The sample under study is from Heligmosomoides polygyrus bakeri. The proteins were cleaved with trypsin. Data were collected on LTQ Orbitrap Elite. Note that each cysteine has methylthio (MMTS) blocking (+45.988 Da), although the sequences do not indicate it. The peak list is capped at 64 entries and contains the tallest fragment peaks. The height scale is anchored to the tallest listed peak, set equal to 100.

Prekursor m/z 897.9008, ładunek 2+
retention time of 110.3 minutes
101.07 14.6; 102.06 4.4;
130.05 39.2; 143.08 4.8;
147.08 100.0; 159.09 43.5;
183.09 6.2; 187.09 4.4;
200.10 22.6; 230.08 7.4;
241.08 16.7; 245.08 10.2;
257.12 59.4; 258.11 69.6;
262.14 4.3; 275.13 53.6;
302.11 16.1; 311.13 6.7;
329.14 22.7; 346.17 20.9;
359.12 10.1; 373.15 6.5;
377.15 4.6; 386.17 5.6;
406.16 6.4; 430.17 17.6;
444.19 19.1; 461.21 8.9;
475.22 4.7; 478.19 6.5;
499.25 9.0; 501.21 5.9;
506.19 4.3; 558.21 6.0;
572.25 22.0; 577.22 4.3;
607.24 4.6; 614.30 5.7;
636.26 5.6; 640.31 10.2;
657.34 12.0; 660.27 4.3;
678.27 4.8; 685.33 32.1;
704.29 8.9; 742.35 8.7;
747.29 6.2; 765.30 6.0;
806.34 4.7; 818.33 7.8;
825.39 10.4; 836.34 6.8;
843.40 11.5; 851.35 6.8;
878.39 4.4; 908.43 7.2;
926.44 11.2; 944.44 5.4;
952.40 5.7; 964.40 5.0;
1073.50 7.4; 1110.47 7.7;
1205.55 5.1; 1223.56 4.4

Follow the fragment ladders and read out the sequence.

Precursor m/z 897.9008 at 2+ works out to 1793.787 Da neutral mass.

y ions: C-terminus first, starting mass water plus a proton (19.018):
y1 147.08: +128.06 = Q
y2 275.13: +128.05 = Q
y3 346.17: +71.04 = A
y4 475.22: +129.05 = E
y6 704.29: +229.07 = tentatively D + N, order unknown
y7 851.35: +147.06 = F
y8 952.40: +101.05 = T
y10 1110.47: +158.07 = tentatively A + S, or G + T, order unknown
y11 1223.56: +113.09 = L/I
Remaining mass between the last y ion and MH+: 571.23 = residues left unassigned

Beginning at a proton (1.007), read the b ions from the N-terminus:
b? 444.19: +443.18 = residues left unassigned
b? 572.25: +128.06 = Q
b? 685.33: +113.08 = L/I
b? 742.35: +57.02 = G
b? 843.40: +101.05 = T
b? 944.44: +101.04 = T
b? 1205.55: +261.11 = tentatively F + N, order unknown

Given the precursor mass, the b ion at 1205.55 and the y ion at 704.29 break bonds that are 114.04 apart: N
Given the precursor mass, the b ion at 1205.55 and the y ion at 475.22 break bonds that are 115.03 apart: D

These singly charged ions give only part of the sequence: {443.18}QLGTTFNDEAQQ. Any L could be I.

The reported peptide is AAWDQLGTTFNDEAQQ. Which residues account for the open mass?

The gap of 443.18 is AAWD, calculated 443.180.
The whole peptide comes to 1793.786 Da, against 1793.787 measured.

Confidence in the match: firm
Fragment matches:
  101.07 immonium Q
  130.05 y1-NH3
  147.08 y1
  159.09 immonium W
  200.10 internal-AQ
  245.08 internal-DE
  257.12 y2-H2O
  258.11 y2-NH3
  275.13 y2
  302.11 internal-WD
  329.14 y3-NH3
  346.17 y3
  359.12 internal-NDE
  373.15 internal-AWD
  377.15 internal-FND
  444.19 b4
  475.22 y4
  478.19 internal-TFND
  501.21 internal-AWDQ
  506.19 internal-FNDE
  572.25 b5
  657.34 a6
  685.33 b6
  704.29 y6
  742.35 b7
  825.39 b8-H2O
  843.40 b8
  851.35 y7
  926.44 b9-H2O
  944.44 b9
  952.40 y8
  1073.50 b10-H2O
  1110.47 y10
  1205.55 b11
  1223.56 y11